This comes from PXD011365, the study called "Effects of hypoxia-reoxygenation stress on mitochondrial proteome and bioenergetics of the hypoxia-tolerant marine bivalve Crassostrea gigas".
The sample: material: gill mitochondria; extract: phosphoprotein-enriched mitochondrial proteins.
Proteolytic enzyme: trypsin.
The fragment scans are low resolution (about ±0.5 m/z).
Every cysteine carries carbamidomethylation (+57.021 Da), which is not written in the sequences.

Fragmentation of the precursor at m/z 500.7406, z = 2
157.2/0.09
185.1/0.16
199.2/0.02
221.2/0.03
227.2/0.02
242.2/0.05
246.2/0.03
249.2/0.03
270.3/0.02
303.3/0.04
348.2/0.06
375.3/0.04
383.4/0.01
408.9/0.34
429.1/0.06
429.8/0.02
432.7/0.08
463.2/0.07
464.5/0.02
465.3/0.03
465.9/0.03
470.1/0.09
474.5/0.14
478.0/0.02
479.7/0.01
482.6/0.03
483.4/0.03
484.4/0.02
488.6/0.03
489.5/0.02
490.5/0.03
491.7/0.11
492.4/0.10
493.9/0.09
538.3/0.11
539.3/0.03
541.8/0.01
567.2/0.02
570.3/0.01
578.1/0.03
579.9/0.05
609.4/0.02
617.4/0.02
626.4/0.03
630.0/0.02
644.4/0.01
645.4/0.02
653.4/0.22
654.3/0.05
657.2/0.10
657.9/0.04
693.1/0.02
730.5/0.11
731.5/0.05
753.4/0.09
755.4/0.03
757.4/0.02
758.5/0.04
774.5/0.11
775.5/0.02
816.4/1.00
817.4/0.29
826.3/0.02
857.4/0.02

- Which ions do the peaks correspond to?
  - a2 or y1-H2O, 157.2
- b2, 185.1
- y2, 246.2
- b3, 348.2
- y3, 375.3
- y6²⁺, 408.9
- b4, 463.2
- y7²⁺, 465.3
- precursor-H2O²⁺, 491.7
- y4, 538.3
- y4 13C, 539.3
- b5, 626.4
- y5, 653.4
- y5 13C, 654.3
- b6, 755.4
- y6, 816.4
- y6 13C, 817.4

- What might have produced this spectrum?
  #1 ALYDYEAR (confident, 99%)

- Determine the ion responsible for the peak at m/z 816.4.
  m/z 816.4 is identified as y6, representing the last 6 residues (YDYEAR), charge 1+.